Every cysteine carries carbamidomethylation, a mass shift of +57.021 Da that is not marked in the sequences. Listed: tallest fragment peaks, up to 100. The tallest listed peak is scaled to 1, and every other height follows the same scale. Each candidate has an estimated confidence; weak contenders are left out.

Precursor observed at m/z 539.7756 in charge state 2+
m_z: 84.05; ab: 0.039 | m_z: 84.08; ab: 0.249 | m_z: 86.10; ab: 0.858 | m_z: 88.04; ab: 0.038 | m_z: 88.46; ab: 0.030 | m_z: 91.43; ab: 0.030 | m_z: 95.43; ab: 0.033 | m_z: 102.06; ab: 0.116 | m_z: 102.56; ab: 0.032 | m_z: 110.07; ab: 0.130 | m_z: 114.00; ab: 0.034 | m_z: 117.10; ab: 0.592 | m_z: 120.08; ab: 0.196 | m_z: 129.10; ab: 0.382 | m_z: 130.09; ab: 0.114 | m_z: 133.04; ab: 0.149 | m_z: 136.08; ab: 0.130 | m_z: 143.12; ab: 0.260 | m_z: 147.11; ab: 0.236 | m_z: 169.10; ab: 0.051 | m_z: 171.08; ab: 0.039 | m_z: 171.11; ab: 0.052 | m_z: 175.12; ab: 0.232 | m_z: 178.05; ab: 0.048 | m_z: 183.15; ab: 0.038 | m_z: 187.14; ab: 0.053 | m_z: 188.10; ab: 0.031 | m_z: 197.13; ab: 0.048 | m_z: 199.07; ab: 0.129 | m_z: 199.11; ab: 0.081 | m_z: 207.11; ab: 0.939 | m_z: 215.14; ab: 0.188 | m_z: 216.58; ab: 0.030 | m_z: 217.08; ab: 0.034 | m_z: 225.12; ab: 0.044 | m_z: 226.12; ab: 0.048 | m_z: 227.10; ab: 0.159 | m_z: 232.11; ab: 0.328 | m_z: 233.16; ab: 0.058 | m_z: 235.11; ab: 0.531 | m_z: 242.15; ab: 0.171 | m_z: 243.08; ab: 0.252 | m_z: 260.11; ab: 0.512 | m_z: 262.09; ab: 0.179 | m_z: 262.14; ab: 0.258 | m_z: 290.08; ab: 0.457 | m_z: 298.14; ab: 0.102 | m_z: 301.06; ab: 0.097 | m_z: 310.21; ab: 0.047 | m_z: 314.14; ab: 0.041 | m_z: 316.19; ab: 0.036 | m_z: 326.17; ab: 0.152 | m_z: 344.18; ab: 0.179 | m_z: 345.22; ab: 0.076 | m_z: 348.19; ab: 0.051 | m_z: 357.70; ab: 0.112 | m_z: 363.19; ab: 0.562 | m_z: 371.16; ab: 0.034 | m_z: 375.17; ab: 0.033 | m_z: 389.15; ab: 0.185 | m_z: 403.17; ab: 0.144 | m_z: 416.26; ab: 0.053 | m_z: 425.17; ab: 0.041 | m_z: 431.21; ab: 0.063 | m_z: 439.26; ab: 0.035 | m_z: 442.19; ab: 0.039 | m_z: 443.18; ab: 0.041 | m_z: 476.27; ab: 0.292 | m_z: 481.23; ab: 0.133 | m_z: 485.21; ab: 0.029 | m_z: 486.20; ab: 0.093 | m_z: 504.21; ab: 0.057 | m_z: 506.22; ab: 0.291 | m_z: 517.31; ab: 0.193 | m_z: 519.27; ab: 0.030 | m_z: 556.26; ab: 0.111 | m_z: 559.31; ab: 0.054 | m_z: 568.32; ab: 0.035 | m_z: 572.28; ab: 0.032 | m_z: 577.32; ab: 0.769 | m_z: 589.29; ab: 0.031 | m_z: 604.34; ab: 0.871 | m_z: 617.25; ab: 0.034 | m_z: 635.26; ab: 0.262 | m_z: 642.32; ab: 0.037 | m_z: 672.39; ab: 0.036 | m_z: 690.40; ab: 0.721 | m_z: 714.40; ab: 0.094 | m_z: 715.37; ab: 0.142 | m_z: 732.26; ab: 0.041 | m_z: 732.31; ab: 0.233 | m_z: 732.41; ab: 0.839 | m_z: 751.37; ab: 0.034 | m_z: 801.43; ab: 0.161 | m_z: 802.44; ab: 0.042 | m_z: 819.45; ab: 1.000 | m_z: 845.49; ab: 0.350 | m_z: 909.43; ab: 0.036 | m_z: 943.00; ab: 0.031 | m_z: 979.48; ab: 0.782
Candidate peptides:
#1 VCEITLTDK (0.99)
Calculated mass: 1077.5376 Da
Error: -0.9 ppm
Matched intensity: 46%
Bond coverage: 8 of 8
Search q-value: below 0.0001
Ion assignments:
84.05: immonium E-H2O
84.08: immonium K-NH3
86.10: immonium L/I
88.04: immonium D
102.06: immonium E
129.10: y1-H2O
130.09: y1-NH3
133.04: immonium C(cam)
147.11: y1
232.11: a2
260.11: b2
262.14: y2
316.19: int TLT
326.17: int EIT-H2O
344.18: int EIT
363.19: y3
389.15: b3
403.17: int CEI
431.21: int TLTD
476.27: y4
481.23: y8-H2O²⁺
504.21: int CEIT
559.31: y5-H2O
577.32: y5
672.39: y6-H2O
690.40: y6
801.43: y7-H2O
819.45: y7
979.48: y8

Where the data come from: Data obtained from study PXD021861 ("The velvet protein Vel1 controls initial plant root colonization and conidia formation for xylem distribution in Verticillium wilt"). The material is from Verticillium dahliae JR2. Protein cleavage by trypsin. The mass spectrometer used for acquisition was Q Exactive HF. The software merged each recognised isotope cluster into one peak at charge 1.